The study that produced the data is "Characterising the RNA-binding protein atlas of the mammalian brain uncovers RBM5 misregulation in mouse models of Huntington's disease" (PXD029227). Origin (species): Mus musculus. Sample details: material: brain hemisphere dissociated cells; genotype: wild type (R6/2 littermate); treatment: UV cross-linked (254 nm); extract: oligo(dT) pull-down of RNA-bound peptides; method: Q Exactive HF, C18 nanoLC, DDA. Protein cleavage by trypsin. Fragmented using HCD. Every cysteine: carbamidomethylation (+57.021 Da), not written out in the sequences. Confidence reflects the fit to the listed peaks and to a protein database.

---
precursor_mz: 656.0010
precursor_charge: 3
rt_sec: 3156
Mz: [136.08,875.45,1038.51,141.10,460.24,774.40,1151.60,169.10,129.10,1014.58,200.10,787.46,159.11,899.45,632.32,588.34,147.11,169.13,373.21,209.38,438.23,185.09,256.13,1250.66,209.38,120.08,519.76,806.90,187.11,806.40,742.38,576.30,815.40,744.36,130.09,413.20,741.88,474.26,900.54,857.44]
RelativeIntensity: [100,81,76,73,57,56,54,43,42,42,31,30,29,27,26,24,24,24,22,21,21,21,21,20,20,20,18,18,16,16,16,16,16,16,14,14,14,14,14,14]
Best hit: APSVETMVLYTGEKPSEK
Chance of being right: 99%
Calculated mass: 1964.9765 Da; Matched intensity: 79%; Bonds covered: 13 of 17; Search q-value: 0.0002; Species: Mus musculus
Interpreted peaks: y1-H2O+ (129.10), y1-NH3+ (130.09), immonium Y (136.08), a2+ (141.10), y1+ (147.11), int. SV-CO (159.11), b2+ (169.10), int. PS (185.09), int. SV (187.11), b3+ (256.13), int. PSVE (413.20), y8++ (438.23), y4+ (460.24), y9++ (519.76), y10++ (576.30), y5+ (588.34), y17+++ (632.32), y13++ (741.88), y13++ 13C (742.38), y7+ (774.40), y14++ (806.40), y14++ 13C (806.90), b8+ (815.40), y8-H2O+ (857.44), y8+ (875.45), y16++ (899.45), y9+ (1038.51), y10+ (1151.60), y11+ (1250.66)
Further peaks fit a co-eluting peptide: GAAVNLTLVTPEK (2+, m/z 656.88): b3+ (200.10), y3+ (373.21), y4+ (474.26), y7+ (787.46), y8+ (900.54), y9+ (1014.58)